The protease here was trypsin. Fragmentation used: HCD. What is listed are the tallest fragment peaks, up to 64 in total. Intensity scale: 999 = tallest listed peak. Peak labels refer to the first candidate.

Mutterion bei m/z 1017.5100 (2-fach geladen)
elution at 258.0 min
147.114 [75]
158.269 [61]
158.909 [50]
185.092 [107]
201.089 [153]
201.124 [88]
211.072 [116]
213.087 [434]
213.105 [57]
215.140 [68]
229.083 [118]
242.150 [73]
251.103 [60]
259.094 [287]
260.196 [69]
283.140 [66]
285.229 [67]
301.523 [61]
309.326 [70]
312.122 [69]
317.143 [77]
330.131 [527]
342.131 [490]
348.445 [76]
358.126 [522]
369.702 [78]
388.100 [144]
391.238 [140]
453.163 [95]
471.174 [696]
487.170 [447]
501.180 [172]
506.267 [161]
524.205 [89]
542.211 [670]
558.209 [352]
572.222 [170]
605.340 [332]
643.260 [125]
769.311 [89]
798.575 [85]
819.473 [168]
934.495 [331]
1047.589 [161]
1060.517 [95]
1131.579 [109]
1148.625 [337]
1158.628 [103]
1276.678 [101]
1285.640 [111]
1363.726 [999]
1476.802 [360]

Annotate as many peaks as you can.
y1 +K = 147.114, y2 +I = 260.196, y3 +M = 391.238, y4 +D = 506.267, y5 +V = 605.340, y7 +TI = 819.473, y8 +D = 934.495, y9 +I = 1047.589, y10 +T = 1148.625, y11 +Q = 1276.678, y12 +S = 1363.726, y13 +I = 1476.802, b2 +(+42.01)-DA = 229.083, b3 +E = 358.126, b4 +E = 487.170, b5 +A = 558.209, y10-NH3 = 1131.579, b2-H2O = 211.072, a2 = 201.089, a3 = 330.131, int(IS) = 201.124, int(TI) = 215.140, int(EE) = 259.094

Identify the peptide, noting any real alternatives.
(+42.01)-DAEEAISQTIDTIVDMIK (confidence 99%)

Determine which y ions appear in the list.
y1, y2, y3, y4, y5, y7, y8, y9, y10, y11, y12 and y13.

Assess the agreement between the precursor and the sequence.
The calculated m/z is 1017.5010, so the error is +8.8 ppm.

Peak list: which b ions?
b2, b3, b4 and b5.

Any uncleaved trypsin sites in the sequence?
There are none.